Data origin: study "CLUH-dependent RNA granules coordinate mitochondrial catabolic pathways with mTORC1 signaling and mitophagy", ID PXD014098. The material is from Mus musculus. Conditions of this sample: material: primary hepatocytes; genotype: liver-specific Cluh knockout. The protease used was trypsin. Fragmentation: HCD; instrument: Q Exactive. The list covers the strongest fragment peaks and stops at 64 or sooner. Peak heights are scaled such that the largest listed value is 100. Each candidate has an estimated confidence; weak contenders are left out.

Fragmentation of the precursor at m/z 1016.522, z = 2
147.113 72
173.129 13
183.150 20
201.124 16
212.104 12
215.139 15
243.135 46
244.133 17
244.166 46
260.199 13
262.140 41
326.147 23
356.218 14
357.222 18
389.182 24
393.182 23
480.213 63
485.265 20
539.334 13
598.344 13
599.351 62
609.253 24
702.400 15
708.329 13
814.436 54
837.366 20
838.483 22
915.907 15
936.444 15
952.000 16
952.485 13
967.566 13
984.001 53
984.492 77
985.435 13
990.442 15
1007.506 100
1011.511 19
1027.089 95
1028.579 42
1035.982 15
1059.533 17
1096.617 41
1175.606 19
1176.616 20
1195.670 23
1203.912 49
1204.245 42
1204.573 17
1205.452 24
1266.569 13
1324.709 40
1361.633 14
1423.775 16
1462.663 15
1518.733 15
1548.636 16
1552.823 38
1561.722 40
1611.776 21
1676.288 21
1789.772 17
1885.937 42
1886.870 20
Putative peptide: ELVLQREVEVEVESMDK [98%]
Mods: none
Formula: C86H146N22O32S
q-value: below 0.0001
Protein match: Staphylococcal nuclease domain-containing protein 1 (Snd1, Q78PY7)
Location: 587-603
Order not shown by the fragments: V3-V8
Peak labels:
147.113 → y1
262.140 → y2
393.182 → y3
480.213 → y4
609.253 → y5
708.329 → y6
837.366 → y7
936.444 → y8
952.000 → y16++
243.135 → b2
967.566 → b8
1096.617 → b9
1195.670 → b10
598.344 → b10++
1324.709 → b11
1423.775 → b12
1552.823 → b13
1885.937 → b16
244.133 → y2-H2O
215.139 → a2
1007.506 → p-H2O++